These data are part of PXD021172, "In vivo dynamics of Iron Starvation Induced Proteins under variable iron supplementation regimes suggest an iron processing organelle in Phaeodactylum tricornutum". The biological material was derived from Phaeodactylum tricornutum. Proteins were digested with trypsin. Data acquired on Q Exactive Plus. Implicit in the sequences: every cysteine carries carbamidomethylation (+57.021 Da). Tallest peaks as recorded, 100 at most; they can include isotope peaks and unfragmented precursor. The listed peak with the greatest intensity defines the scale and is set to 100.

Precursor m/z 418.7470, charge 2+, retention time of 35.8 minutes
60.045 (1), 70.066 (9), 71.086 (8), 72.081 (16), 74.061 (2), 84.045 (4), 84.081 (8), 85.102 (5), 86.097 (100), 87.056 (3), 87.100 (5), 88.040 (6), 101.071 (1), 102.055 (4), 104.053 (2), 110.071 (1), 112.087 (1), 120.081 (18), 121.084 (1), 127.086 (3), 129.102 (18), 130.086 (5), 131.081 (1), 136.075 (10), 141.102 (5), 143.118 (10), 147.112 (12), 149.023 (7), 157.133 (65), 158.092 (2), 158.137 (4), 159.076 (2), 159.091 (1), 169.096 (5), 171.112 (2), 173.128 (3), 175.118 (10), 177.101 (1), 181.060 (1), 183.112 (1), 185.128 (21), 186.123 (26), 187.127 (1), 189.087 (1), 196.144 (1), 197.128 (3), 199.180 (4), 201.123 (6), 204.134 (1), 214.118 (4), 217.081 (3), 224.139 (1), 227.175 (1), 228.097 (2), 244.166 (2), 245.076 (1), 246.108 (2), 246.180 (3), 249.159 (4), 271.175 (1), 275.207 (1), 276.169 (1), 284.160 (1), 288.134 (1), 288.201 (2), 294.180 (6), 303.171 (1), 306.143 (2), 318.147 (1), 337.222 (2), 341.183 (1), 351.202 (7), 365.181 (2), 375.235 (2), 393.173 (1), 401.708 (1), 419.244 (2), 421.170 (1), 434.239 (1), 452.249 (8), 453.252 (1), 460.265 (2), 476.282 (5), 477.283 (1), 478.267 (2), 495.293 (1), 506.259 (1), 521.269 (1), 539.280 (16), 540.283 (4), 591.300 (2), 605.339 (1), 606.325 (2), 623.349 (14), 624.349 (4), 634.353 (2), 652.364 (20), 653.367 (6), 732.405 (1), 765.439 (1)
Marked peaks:
147.112 → y1+
294.180 → y2+
351.202 → y3+
452.249 → y4+
539.280 → y5+
652.364 → y6+
185.128 → b2+
129.102 → y1-H2O+
130.086 → y1-NH3+
276.169 → y2-H2O+
434.239 → y4-H2O+
521.269 → y5-H2O+
634.353 → y6-H2O+
157.133 → a2+
131.081 → internal TG-CO
159.076 → internal TG
173.128 → internal LS-CO
183.112 → internal LS-H2O
189.087 → internal ST
199.180 → internal LL-CO
201.123 → internal LS
227.175 → internal LL
228.097 → internal STG-H2O
246.108 → internal STG
288.134 → internal TGF-H2O
306.143 → internal TGF
393.173 → internal STGF
60.045 → immonium S
74.061 → immonium T
84.081 → immonium K-NH3
86.097 → immonium L/I
120.081 → immonium F
87.100 → immonium L/I isotope
121.084 → immonium F isotope
158.137 → a2+ isotope
453.252 → y4+ isotope
540.283 → y5+ isotope
653.367 → y6+ isotope
Call: ALLSTGFK
How sure: 99%
Modifications: none
Formula: C39H65N9O11
Monoisotopic mass: 835.4804 Da
Precursor mass error: -1.1 ppm
Bonds covered: 6 of 7
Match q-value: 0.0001
Order taken from the database: A1-L2